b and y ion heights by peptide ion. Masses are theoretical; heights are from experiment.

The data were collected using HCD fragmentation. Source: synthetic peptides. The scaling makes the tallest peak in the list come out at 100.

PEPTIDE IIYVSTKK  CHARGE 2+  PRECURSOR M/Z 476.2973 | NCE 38
BEGIN PEAKS
147.113;22 y1
227.175;34 b2
275.208;38 y2
363.213;2 y6++
376.255;21 y3
390.239;4 b3
463.287;72 y4
562.356;42 y5
725.419;100 y6
838.503;23 y7
END PEAKS

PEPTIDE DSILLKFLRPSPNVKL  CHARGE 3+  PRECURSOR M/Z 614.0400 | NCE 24
BEGIN PEAKS
649.901;25 y11++
706.443;50 y12++
741.427;25 b13++
762.985;50 y13++
790.962;100 b14++
END PEAKS

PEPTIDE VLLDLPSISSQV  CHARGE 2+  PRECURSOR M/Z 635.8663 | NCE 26
BEGIN PEAKS
118.086;11 y1
213.160;52 b2
246.145;26 y2
326.244;11 b3
333.177;13 y3
420.209;19 y4
441.271;61 b4
533.293;4 y5
554.355;44 b5
620.325;3 y6
651.408;4 b6
717.378;100 y7
738.440;24 b7
830.462;12 y8
851.524;22 b8
938.556;10 b9
945.489;2 y9
1025.588;3 b10
1058.573;8 y10
1153.646;5 b11
END PEAKS

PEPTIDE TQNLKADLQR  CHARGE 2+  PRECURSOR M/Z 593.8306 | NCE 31
BEGIN PEAKS
175.119;19 y1
230.114;82 b2
303.178;5 y2
344.156;45 b3
365.714;9 y6++
416.262;47 y3
422.256;5 y7++
457.241;15 b4
479.277;40 y8++
531.289;22 y4
543.307;12 y9++
602.326;90 y5
656.373;6 b6
730.421;99 y6
771.400;16 b7
843.505;44 y7
884.484;1 b8
957.548;100 y8
1012.542;2 b9
END PEAKS

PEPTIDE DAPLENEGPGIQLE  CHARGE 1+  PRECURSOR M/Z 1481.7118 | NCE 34
BEGIN PEAKS
148.060;9 y1
261.145;3 y2
284.124;10 b3
389.203;23 y3
397.208;7 b4
502.287;3 y4
526.251;11 b5
640.294;18 b6
656.361;100 y6
713.383;68 y7
769.336;13 b7
826.358;7 b8
842.425;6 y8
956.468;4 y9
980.432;6 b10
1093.516;8 b11
1221.575;2 b12
1295.648;7 y12
END PEAKS

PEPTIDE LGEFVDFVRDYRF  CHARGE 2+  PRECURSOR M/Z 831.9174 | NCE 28
BEGIN PEAKS
166.086;1 y1
171.113;2 b2
300.155;4 b3
322.187;1 y2
428.227;2 y6++
447.224;3 b4
485.251;100 y3
501.761;32 y7++
559.275;2 y8++
600.278;2 y4
608.809;2 y9++
661.319;4 b6
682.343;11 y10++
746.865;2 y11++
749.378;11 b12++
775.375;1 y12++
1002.516;4 y7
1178.584;55 b10
END PEAKS

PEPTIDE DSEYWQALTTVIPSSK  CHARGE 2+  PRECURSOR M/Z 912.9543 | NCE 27
BEGIN PEAKS
203.066;3 b2
234.145;4 y2
321.177;4 y3
332.109;17 b3
418.230;100 y4
495.172;13 b4
531.314;19 y5
630.382;5 y6
665.872;2 y12++
681.251;9 b5
731.430;11 y7
809.310;5 b6
832.477;24 y8
880.347;12 b7
945.562;19 y9
993.431;11 b8
1016.599;29 y10
1094.479;5 b9
1144.657;26 y11
1294.595;1 b11
1330.737;16 y12
1407.679;2 b12
1493.800;3 y13
END PEAKS

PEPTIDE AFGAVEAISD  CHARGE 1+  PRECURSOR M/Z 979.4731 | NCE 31
BEGIN PEAKS
219.113;17 b2
221.077;21 y2
276.134;100 b3
334.161;6 y3
347.171;98 b4
446.240;43 b5
534.241;6 y5
575.282;64 b6
646.320;86 b7
759.404;13 b8
END PEAKS

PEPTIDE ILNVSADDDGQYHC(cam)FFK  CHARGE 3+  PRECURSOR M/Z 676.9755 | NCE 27
BEGIN PEAKS
147.113;5 y1
227.175;31 b2
294.181;6 y2
341.218;30 b3
440.287;4 b4
441.250;5 y3
451.205;1 y6++
543.745;7 y8++
601.258;15 y9++
658.772;8 y10++
716.285;14 y11++
738.339;10 y5
751.804;25 y12++
795.320;100 y13++
844.854;29 y14++
901.403;9 y6
901.876;75 y15++
958.418;20 y16++
1029.461;2 y7
1086.483;10 y8
1201.510;7 y9
1316.536;6 y10
1431.563;7 y11
1502.600;5 y12
1589.633;11 y13
END PEAKS

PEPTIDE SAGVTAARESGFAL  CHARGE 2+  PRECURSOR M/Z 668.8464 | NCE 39
BEGIN PEAKS
132.102;31 y1
159.076;52 b2
203.139;27 y2
216.098;100 b3
315.166;8 b4
416.214;3 b5
465.736;1 b10++
487.251;2 b6
494.246;1 b11++
603.299;1 b13++
714.389;3 b8
779.405;6 y7
843.432;2 b9
850.442;18 y8
921.479;27 y9
930.464;4 b10
987.485;22 b11
1022.527;71 y10
1121.595;4 y11
1134.554;9 b12
1178.616;21 y12
1205.591;3 b13
END PEAKS